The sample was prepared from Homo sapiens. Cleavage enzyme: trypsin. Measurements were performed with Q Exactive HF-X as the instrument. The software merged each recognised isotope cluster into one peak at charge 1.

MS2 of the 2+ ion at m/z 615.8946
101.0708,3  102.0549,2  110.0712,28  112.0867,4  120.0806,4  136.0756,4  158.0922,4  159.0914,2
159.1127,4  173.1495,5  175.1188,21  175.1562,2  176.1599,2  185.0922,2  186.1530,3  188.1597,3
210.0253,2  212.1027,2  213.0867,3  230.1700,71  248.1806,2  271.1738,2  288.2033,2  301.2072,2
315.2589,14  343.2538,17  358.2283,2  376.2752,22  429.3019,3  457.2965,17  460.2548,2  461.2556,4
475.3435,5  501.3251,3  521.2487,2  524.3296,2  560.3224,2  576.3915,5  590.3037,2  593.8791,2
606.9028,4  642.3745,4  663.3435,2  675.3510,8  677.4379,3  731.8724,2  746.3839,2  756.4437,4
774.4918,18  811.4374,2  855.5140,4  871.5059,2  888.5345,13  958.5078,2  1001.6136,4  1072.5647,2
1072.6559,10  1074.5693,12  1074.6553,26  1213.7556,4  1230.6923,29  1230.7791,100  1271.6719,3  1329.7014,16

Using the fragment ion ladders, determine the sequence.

Converting the precursor at m/z 615.8946 (2+) to neutral mass gives 1229.775 Da.

Reading the y ions from the C-terminus, with water plus a proton (19.018) as the start:
y1 376.2752: +357.2574 = K(+229.16)
y2 475.3435: +99.0683 = V
y3 576.3915: +101.0480 = T
y4 677.4379: +101.0464 = T
y5 774.4918: +97.0539 = P
y6 888.5345: +114.0427 = N
Taking the last y ion from MH+ leaves 342.25 = L/I with the terminal +229.16

b fragments, read from the N-terminus, starting with one proton (1.007):
b1 343.2538: +342.2465 = L/I with the terminal +229.16
b2 457.2965: +114.0427 = N
b ion 756.4437: +299.1472 = perhaps L/I + W (order unknown)
b ion 855.5140: +99.0703 = V
Last b ion to whole peptide (MH+, less water): 357.26 = K(+229.16)

(+229.16)-INPTTVK(+229.16), calculated mass 1229.775 Da, is the peptide that was matched. The mass differences alone cannot distinguish L from I.

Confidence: very strong, 99%
Fragment assignments: 230.1700 intact tag, 315.2589 a1, 343.2538 b1, 376.2752 y1, 429.3019 a2, 457.2965 b2, 475.3435 y2, 576.3915 y3, 677.4379 y4, 756.4437 b5, 774.4918 y5, 855.5140 b6, 871.5059 y6-NH3, 888.5345 y6, 1230.7791 parent